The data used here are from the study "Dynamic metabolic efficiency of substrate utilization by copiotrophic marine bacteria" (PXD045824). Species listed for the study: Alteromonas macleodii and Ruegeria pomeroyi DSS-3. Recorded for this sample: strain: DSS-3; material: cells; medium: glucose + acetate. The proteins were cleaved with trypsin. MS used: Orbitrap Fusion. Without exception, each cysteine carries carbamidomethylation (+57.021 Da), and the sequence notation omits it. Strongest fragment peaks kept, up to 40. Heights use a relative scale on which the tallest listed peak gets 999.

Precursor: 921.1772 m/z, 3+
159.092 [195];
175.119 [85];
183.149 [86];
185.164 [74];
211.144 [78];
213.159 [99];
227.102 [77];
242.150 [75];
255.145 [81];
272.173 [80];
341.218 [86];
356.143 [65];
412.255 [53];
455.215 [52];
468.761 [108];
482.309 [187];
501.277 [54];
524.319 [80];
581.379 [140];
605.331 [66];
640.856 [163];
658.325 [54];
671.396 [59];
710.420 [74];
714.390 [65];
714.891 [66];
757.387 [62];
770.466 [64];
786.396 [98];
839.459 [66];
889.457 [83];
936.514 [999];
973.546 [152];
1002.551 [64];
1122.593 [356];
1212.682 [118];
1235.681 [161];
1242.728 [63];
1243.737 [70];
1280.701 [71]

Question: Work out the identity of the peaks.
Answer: 159.092 [immonium W], 175.119 [y1+], 183.149 [int(PL-CO)], 185.164 [a2+], 211.144 [int(PL)], 213.159 [b2+], 227.102 [int(PE)], 242.150 [int(LQ)], 255.145 [y2-NH3+], 272.173 [y2+], 341.218 [b3+], 356.143 [int(PEE)], 412.255 [b4+], 455.215 [int(PEEV)], 468.761 [y8++], 482.309 [y4+], 581.379 [y5+], 605.331 [b12++], 640.856 [b13++], 658.325 [b6+], 710.420 [y6+], 714.390 [b14++], 714.891 [b14++ 13C], 757.387 [b7+], 839.459 [y7+], 936.514 [y8+], 1122.593 [y9+], 1235.681 [y10+], 1280.701 [b13+]

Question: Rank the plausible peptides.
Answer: VLQAMDVKGPAVAFVLWPEEVPLPR 99%